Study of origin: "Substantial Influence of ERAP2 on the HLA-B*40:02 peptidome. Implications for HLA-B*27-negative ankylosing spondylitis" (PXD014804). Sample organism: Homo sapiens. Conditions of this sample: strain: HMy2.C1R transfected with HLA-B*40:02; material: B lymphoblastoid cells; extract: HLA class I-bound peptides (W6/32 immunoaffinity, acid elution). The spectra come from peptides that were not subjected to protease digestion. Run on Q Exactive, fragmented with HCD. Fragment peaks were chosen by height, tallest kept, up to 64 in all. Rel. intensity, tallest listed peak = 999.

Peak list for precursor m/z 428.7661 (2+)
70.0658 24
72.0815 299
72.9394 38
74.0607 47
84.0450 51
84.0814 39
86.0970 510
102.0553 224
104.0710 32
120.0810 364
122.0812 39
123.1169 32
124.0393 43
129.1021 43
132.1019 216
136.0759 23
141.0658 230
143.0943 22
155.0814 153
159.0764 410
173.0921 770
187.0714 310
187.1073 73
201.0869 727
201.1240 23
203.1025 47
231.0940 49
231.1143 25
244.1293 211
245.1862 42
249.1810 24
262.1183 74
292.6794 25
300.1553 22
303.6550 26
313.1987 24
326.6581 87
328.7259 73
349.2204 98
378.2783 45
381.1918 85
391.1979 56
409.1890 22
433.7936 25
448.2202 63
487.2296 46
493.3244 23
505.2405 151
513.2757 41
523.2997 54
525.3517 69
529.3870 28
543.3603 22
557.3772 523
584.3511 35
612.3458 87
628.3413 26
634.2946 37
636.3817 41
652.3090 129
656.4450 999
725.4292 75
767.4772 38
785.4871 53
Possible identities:
- AEVGRVLL | 99%
Molecular formula: C38H69N11O11
Precursor error: -0.2 ppm
Backbone bonds with an ion: 6 of 7
Stretches of unproven order: G4-R5
Fragment annotation: y1 (132.1019); y2 (245.1862); y5 (557.3772); y6 (656.4450); y6^2 (328.7259); y7 (785.4871); b2 (201.0869); b3 (300.1553); b5 (513.2757); b6 (612.3458); b7 (725.4292); y7-18 (767.4772); a2 (173.0921); a6 (584.3511); int(VGR) (313.1987); V immonium (72.0815); E-18 immonium (84.0450); L/I immonium (86.0970); E immonium (102.0553)